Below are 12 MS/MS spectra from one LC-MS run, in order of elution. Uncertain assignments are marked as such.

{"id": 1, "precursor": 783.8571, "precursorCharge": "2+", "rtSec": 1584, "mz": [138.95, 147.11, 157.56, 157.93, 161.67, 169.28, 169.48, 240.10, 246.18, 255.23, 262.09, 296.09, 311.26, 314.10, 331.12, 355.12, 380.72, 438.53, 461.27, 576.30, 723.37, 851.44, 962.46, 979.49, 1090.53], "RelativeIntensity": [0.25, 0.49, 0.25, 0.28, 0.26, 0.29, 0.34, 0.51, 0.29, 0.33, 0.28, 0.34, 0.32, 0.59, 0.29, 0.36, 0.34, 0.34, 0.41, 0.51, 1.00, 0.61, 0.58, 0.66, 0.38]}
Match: ESN[+0.9840]QQQQFN[+0.9840]TNVK, medium, 80% or ESNQ[+0.9840]QQQFN[+0.9840]TNVK, very low, 10% or ESN[+0.9840]QQQQFNTN[+0.9840]VK, very low, 5%
Fragment matches (first sequence):
147.11 y1
246.18 y2
314.10 b3-18
331.12 int. SN[+0.9840]Q
461.27 y4
576.30 y5
723.37 y6
851.44 y7
962.46 y8-17
979.49 y8
1090.53 y9-17

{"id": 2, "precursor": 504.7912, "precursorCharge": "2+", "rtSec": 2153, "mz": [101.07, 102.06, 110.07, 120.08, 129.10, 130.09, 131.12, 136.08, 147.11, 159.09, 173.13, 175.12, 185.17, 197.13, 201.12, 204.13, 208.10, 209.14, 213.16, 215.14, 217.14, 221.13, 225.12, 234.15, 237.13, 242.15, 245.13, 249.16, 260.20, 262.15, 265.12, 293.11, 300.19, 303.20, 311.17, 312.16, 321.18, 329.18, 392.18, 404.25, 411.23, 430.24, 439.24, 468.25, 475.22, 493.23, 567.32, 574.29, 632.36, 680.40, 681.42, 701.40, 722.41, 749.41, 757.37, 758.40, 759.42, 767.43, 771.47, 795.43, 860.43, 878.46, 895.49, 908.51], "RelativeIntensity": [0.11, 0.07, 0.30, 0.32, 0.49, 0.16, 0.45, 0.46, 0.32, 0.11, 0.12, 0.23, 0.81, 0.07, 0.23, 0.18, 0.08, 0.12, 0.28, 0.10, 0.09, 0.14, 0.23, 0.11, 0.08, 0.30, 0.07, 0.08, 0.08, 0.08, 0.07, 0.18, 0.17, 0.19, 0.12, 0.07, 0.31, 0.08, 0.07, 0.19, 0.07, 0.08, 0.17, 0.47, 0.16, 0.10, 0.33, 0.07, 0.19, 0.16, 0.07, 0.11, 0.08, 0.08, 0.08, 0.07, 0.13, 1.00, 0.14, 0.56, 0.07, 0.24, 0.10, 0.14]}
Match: VLYEVTVGK via the M+1 peak, fairly high, 90%
Modified residues: none
Share of listed intensity explained: 35%
Bonds covered: 7 of 8
Order not fixed by the main ion series: E4-V5
Fragment matches:
102.06 E immonium
129.10 y1-18
130.09 y1-17
136.08 Y immonium
147.11 y1
185.17 a2
204.13 y2
213.16 b2
300.19 int. VTV
303.20 y3
392.18 int. YEV
404.25 y4
493.23 int. YEVT
632.36 y6
795.43 y7
908.51 y8

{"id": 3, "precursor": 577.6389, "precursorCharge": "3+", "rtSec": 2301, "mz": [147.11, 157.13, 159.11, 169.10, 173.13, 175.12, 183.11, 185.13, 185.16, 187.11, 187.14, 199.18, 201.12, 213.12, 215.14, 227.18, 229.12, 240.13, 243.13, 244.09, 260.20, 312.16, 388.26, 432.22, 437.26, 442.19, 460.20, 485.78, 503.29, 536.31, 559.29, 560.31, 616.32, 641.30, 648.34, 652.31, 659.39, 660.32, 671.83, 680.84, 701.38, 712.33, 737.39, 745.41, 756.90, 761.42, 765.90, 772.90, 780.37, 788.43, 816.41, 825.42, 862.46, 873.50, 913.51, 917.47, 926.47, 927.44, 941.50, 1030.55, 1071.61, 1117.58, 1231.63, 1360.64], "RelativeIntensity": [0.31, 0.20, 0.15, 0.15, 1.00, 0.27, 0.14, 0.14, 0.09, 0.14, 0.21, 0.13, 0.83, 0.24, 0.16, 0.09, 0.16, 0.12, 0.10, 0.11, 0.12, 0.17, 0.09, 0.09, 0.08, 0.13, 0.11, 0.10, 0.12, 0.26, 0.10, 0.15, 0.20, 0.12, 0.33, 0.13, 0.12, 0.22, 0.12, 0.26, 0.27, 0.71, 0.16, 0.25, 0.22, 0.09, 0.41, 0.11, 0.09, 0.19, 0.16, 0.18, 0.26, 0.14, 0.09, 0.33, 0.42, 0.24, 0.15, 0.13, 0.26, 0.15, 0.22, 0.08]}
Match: unidentified

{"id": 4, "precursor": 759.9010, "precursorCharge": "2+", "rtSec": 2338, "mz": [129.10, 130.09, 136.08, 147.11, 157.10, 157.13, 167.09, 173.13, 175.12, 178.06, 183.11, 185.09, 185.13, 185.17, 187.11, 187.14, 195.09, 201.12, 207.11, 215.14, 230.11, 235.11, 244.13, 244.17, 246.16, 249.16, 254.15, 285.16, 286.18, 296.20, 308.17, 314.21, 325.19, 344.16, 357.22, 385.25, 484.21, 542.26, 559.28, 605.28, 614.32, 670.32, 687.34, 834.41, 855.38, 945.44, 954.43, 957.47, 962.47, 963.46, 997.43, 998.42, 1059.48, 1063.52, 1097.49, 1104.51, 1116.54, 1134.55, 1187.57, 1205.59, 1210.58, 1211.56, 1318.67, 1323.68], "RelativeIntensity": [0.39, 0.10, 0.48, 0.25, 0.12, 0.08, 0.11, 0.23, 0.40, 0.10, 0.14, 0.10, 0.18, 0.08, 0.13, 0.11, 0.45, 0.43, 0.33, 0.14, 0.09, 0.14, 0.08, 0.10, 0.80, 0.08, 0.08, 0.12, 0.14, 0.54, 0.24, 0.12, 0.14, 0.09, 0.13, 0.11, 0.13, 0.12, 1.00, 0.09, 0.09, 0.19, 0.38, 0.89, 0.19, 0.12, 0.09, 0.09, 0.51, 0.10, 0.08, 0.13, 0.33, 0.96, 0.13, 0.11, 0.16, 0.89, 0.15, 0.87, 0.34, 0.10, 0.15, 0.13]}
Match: VTIAATQFQPTDAR, high, 99%
Modified residues: none
Error: +2.4 ppm
Share of listed intensity explained: 63%
Bonds covered: 10 of 13
Order not fixed by the main ion series: V1-T2, P10-D12
Fragment matches:
157.13 int. IA-28
173.13 a2
175.12 y1
183.11 b2-18
185.13 int. IA
187.14 int. TI-28
201.12 b2
215.14 int. TI
230.11 int. TQ
244.13 int. AAT
246.16 y2
286.18 int. TIA
296.20 b3-18
314.21 b3
344.16 y3-17
357.22 int. TIAA
385.25 b4
542.26 y5-17
559.28 y5
670.32 y6-17
687.34 y6
834.41 y7
945.44 y8-17
962.47 y8
1063.52 y9
1116.54 y10-18
1134.55 y10
1205.59 y11
1318.67 y12

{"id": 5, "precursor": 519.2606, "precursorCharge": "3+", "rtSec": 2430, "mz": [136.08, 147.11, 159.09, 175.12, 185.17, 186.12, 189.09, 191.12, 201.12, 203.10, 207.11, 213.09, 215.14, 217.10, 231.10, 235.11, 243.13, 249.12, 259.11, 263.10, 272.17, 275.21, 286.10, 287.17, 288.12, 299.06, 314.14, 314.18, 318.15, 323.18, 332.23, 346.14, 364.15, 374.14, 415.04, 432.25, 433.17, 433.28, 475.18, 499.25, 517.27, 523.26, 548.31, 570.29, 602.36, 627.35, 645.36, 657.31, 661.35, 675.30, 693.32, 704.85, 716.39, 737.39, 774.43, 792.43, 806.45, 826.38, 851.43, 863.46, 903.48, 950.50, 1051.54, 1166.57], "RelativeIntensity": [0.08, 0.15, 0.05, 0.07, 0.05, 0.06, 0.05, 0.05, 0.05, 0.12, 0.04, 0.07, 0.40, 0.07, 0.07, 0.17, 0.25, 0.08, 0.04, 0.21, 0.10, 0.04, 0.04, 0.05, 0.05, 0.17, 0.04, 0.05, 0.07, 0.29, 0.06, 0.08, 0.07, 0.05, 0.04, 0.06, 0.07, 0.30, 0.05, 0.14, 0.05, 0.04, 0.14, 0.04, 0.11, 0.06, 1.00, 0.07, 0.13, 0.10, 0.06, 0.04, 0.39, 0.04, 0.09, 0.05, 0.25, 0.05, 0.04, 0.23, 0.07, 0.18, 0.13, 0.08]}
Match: LEFDTSFAPN[+0.9840]TGKK, high, 99%
Modified residues: deamidation on N10
Error: +2.2 ppm
Share of listed intensity explained: 67%
Bonds covered: 12 of 13
Order not fixed by the main ion series: L1-E2
Fragment matches:
147.11 y1
186.12 int. GK
189.09 int. TS
207.11 int. SF-28
213.09 int. PN[+0.9840]
215.14 a2
217.10 int. SF-18
235.11 int. SF
243.13 b2
263.10 int. FD
275.21 y2
287.17 int. TGK
314.14 int. PN[+0.9840]T
314.18 y6-18^2
323.18 y6^2
332.23 y3
346.14 int. FDT-18
364.15 int. FDT
433.28 y4
499.25 int. PN[+0.9840]TGK
517.27 y10-18^2
548.31 y5
627.35 y6-18
645.36 y6
675.30 b6-18
716.39 y7
863.46 y8
950.50 y9
1051.54 y10
1166.57 y11

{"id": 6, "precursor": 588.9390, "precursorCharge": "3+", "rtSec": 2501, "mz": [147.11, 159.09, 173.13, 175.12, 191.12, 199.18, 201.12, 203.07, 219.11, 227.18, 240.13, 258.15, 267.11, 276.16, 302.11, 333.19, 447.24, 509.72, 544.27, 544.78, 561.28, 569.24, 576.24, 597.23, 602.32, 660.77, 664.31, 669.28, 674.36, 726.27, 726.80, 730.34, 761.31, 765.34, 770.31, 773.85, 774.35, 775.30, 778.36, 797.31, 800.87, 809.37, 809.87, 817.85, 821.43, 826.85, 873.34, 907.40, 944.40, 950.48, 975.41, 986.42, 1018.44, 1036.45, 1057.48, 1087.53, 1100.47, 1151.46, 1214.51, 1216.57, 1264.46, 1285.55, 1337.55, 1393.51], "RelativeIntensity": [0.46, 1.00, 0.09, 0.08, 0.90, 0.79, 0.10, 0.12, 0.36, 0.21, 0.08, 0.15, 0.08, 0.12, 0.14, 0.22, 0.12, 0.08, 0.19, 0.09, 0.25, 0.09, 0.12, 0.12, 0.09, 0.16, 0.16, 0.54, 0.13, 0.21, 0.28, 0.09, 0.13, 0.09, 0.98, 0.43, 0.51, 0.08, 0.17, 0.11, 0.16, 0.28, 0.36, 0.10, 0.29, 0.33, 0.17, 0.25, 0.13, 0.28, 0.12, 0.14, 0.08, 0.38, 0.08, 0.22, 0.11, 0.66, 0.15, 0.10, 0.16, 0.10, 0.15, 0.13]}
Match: FASN[+0.9840]QEHEFINNWK, fairly high, 85% or FASNQ[+0.9840]EHEFINNWK, very low, 10%
Modified residues: deamidation on N4
Error: +2.7 ppm
Share of listed intensity explained: 43%
Bonds covered: 12 of 13
Order not fixed by the main ion series: N4-Q5
Fragment matches (first sequence):
147.11 y1
159.09 W immonium
191.12 a2
219.11 b2
333.19 y2
447.24 y3
544.27 y8^2
561.28 y4
664.31 y10-17^2
674.36 y5
730.34 y11^2
765.34 y12-17^2
773.85 y12^2
774.35 y12^2 M+1
809.37 y13^2
809.87 y13^2 M+1
821.43 y6
950.48 y7
1087.53 y8
1216.57 y9

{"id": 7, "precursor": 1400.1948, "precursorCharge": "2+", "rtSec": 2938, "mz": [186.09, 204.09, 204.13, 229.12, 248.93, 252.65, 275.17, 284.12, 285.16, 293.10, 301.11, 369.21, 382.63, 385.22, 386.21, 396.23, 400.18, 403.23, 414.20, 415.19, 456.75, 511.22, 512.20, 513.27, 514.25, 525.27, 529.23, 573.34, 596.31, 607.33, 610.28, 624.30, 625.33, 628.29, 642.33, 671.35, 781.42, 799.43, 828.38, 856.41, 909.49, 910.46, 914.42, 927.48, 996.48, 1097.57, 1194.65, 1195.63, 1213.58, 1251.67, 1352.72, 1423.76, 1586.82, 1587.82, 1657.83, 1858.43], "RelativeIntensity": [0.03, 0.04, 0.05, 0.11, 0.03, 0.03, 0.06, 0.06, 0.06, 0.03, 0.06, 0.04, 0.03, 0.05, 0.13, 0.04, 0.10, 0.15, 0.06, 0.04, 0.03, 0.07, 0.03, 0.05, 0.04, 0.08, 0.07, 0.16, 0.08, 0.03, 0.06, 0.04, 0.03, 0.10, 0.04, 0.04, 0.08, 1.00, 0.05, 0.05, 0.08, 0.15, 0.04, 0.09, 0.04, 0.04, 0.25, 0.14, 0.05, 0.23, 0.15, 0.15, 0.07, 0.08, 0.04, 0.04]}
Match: no peptide assigned

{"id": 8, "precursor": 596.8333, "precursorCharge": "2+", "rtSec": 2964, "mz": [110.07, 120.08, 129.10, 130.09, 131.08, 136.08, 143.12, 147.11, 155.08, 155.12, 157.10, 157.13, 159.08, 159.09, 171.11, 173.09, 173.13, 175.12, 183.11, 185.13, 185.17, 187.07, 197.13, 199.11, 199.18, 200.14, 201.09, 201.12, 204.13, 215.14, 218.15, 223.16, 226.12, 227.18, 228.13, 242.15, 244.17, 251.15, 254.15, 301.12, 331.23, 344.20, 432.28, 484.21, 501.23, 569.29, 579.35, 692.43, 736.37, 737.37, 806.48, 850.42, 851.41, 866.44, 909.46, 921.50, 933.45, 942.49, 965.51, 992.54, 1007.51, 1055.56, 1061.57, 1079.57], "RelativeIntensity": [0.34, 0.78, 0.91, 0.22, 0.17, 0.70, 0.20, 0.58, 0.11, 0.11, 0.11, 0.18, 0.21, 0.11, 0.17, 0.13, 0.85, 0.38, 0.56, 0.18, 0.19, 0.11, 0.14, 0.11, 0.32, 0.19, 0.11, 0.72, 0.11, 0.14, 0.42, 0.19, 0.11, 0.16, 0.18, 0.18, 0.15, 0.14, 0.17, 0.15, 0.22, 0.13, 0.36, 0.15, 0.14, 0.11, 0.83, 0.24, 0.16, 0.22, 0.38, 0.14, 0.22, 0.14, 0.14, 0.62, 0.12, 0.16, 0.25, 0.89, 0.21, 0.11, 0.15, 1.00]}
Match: LSAN[+0.9840]NIFTIAK, fairly high, 95%
Modified residues: deamidation on N4
Error: +1.8 ppm
Share of listed intensity explained: 66%
Bonds covered: 10 of 10
Order not fixed by the main ion series: none
Fragment matches:
120.08 F immonium
129.10 y1-18
130.09 y1-17
131.08 int. SA-28
147.11 y1
157.13 int. IA-28
159.08 int. SA
173.13 a2
183.11 b2-18
185.13 int. IA
187.07 int. AN[+0.9840]
197.13 int. TI-18
200.14 y2-18
201.12 b2
215.14 int. TI
218.15 y2
228.13 int. NI
244.17 a3
254.15 b3-18
301.12 int. AN[+0.9840]N
331.23 y3
432.28 y4
484.21 b5-17
501.23 b5
579.35 y5
692.43 y6
806.48 y7
921.50 y8
992.54 y9
1061.57 y10-18
1079.57 y10

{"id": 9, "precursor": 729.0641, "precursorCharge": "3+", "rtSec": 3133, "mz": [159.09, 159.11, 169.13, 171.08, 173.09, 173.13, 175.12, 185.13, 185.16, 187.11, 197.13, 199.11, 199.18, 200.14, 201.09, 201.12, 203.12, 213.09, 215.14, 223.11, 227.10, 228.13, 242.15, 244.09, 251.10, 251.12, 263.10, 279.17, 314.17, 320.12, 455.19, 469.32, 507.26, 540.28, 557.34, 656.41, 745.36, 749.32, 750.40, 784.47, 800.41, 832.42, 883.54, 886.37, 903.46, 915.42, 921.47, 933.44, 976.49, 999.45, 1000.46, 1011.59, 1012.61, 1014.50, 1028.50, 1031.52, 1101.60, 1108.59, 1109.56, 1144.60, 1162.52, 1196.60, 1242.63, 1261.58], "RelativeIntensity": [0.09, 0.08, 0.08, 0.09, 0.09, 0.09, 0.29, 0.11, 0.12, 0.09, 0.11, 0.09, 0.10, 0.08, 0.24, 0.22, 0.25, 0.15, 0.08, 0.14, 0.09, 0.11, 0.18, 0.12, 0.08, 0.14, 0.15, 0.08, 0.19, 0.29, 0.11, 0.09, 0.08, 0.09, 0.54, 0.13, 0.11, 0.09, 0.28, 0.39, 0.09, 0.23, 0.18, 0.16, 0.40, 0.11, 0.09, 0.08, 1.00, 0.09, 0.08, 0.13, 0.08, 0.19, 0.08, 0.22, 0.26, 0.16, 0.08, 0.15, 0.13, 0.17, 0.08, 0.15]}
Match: LASGGATPDYLQQVQVPVVSR, fairly high, 90%
Modified residues: none
Error: +7.6 ppm
Share of listed intensity explained: 21%
Bonds covered: 8 of 20
Order not fixed by the main ion series: L1-A2, S3-Y10, L11-Q12, P17-S20
Fragment matches:
175.12 y1
185.13 b2
279.17 y5^2
540.28 b7-18
557.34 y5
656.41 y6
784.47 y7
883.54 y8
915.42 b10-18
933.44 b10
1011.59 y9
1028.50 b11-18

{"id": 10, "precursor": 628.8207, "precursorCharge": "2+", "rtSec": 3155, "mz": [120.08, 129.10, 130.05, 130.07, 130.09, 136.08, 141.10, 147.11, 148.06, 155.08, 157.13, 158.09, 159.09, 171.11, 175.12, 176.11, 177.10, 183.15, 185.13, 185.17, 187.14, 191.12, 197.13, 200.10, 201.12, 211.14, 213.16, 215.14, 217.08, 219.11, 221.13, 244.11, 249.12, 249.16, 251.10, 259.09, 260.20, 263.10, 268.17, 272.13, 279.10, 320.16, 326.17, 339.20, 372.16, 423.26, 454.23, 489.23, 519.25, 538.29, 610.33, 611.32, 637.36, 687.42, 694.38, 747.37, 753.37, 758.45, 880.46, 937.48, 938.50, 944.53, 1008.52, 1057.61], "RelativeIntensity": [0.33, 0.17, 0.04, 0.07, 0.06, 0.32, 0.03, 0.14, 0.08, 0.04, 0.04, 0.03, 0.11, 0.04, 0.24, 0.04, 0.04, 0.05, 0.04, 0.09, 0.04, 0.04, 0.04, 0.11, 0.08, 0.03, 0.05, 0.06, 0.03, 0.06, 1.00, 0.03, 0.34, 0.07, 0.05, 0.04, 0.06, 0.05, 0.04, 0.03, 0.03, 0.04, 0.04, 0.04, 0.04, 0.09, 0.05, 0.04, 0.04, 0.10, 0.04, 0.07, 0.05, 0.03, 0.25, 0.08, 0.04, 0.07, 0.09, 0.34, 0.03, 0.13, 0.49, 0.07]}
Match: TFAGWGVDYLK, high, 99%
Modified residues: none
Error: +2.5 ppm
Share of listed intensity explained: 64%
Bonds covered: 9 of 10
Order not fixed by the main ion series: T1-F2
Fragment matches:
120.08 F immonium
129.10 y1-18
130.09 y1-17
136.08 Y immonium
147.11 y1
159.09 W immonium
191.12 int. FA-28
219.11 int. FA
221.13 a2
244.11 int. GW
249.12 b2
251.10 int. DY-28
260.20 y2
272.13 int. GVD
279.10 int. DY
320.16 b3
423.26 y3
538.29 y4
637.36 y5
694.38 y6
880.46 y7
937.48 y8
1008.52 y9

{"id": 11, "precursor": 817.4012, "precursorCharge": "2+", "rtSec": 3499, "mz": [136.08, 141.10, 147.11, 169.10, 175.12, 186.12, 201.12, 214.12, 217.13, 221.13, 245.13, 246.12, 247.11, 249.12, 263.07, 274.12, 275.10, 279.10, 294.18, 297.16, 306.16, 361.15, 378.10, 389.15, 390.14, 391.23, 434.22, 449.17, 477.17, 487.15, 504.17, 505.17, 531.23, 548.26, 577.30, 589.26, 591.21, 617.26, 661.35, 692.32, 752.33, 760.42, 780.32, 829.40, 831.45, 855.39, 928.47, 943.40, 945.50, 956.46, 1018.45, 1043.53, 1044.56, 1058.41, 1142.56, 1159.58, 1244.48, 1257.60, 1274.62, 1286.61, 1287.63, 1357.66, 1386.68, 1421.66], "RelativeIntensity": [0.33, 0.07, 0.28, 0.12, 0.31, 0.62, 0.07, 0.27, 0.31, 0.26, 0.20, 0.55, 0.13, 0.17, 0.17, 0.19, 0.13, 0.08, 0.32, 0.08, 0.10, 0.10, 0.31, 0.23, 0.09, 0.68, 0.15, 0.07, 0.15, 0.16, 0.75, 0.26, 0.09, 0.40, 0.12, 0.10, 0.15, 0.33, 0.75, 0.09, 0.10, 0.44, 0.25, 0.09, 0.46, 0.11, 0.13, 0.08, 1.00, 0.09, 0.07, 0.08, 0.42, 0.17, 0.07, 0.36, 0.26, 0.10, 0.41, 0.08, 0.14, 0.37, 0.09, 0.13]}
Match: NVMDEVNAVLNQMR via the M+1 peak, fairly high, 95%
Modified residues: none
Share of listed intensity explained: 34%
Bonds covered: 10 of 13
Order not fixed by the main ion series: N1-V2, M3-E5
Fragment matches:
175.12 y1
186.12 a2
214.12 b2
306.16 y2
434.22 y3
531.23 y4-17
548.26 y4
661.35 y5
760.42 y6
831.45 y7
928.47 y8-17
945.50 y8
1044.56 y9

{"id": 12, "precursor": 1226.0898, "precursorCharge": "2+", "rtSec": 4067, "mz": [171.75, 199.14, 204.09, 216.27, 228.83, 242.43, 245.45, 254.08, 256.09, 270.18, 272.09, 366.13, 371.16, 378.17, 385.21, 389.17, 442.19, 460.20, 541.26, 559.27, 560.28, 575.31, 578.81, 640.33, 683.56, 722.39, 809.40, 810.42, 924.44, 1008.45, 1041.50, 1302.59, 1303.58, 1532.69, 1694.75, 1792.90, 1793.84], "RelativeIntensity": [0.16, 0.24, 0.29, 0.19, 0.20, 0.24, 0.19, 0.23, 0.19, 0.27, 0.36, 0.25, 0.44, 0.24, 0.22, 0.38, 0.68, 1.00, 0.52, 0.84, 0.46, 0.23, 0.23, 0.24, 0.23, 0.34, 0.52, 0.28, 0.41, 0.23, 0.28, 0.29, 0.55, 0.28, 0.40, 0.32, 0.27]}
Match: DSSVAVVVYDITN[+0.9840]YN[+0.9840]SFQQTAK, medium, 75%
Fragment matches:
199.14 int. VV
270.18 int. VAV
272.09 b3-18
371.16 b4-18
378.17 int. VYD
389.17 b4
442.19 b5-18
460.20 b5
541.26 b6-18
559.27 b6
575.31 y5
640.33 b7-18
722.39 y6
809.40 y7
924.44 y8
1303.58 y11
1694.75 y14
1793.84 y15

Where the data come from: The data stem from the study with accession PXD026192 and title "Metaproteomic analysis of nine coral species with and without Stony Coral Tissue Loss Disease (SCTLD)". Sample details: organism: Pseudodiploria clivosa; material: coral nubbin (tissue with skeleton). Digestion was done with trypsin. The measurements were made on Orbitrap Fusion Lumos.